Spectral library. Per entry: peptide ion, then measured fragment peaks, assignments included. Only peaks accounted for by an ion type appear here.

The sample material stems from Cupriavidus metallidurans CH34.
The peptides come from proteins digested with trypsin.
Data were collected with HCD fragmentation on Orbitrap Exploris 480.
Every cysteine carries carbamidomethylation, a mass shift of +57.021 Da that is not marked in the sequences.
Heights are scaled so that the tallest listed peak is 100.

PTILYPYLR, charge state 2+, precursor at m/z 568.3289
136.0766 : 7 (Imm-Y)
171.1131 : 69 (a2+)
175.1189 : 28 (y1+)
181.0968 : 75 (b2-H2O+)
199.1075 : 80 (b2+)
261.1243 : 14 (internal-YP)
288.2059 : 7 (y2+)
294.1810 : 38 (b3-H2O+)
312.1902 : 34 (b3+)
374.2082 : 7 (internal-LYP)
425.2724 : 10 (b4+)
531.2936 : 31 (y4-NH3+)
548.3196 : 90 (y4+)
711.3830 : 83 (y5+)
824.4662 : 100 (y6+)
937.5481 : 86 (y7+)
1038.5972 : 67 (y8+)
Confidence: secure, 99%